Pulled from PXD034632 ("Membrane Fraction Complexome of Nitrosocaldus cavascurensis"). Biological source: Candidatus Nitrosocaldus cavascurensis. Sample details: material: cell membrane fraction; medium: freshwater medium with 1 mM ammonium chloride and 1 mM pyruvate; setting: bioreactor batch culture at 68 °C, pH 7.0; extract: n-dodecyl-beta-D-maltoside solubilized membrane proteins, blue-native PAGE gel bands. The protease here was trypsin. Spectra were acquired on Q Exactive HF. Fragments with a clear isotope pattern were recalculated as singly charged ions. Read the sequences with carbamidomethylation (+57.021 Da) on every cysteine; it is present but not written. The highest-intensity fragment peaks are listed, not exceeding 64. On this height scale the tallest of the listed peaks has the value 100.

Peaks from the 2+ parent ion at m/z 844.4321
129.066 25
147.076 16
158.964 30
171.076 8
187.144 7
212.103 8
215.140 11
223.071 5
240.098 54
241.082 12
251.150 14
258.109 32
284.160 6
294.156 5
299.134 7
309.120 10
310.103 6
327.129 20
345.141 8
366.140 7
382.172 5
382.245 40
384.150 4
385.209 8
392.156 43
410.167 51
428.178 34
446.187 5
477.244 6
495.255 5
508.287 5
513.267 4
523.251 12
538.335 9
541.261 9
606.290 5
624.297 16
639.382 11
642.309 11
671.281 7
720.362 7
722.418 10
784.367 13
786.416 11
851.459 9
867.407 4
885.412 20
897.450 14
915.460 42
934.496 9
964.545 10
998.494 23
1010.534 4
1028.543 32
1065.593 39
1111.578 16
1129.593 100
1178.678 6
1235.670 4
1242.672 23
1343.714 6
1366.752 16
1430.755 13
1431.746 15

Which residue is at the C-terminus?
Leucine or isoleucine, i.e. L/I.

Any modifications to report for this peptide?
Yes, specifically oxidation on M9.

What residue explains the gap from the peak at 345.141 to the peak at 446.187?
The observed gap, 101.046, agrees with the residue mass of threonine (T), 101.048.

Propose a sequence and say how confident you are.
  EQSTITLEM[Oxidation]TGVHII | almost certain, 99%

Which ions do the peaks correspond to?
TI-CO internal (187.144) | TI internal (215.140) | b2-H2O (240.098) | b2-NH3 (241.082) | HI internal (251.150) | b2 (258.109) | GVH internal (294.156) | b3-H2O (327.129) | b3 (345.141) | y3 (382.245) | b4-H2O (428.178) | b4 (446.187) | y5 (538.335) | b5-H2O (541.261) | y6 (639.382) | b6-H2O (642.309) | y7-CH4SO (722.418) | y7 (786.416) | y8-CH4SO (851.459) | b8-NH3 (885.412) | y8-H2O (897.450) | y8 (915.460) | y9-CH4SO (964.545) | y9-H2O (1010.534) | y9 (1028.543) | y10-CH4SO (1065.593) | y10-H2O (1111.578) | y10 (1129.593) | y11-CH4SO (1178.678) | y11 (1242.672) | y12 (1343.714) | y13-CH4SO (1366.752) | y13 (1430.755)

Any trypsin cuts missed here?
No missed sites.

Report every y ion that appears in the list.
y3, y5, y6, y7, y8, y9, y10, y11, y12 and y13.

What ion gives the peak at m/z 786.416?
The ion y7 gives the peak at m/z 786.416; it corresponds to the last 7 residues (MTGVHII), charge 1+.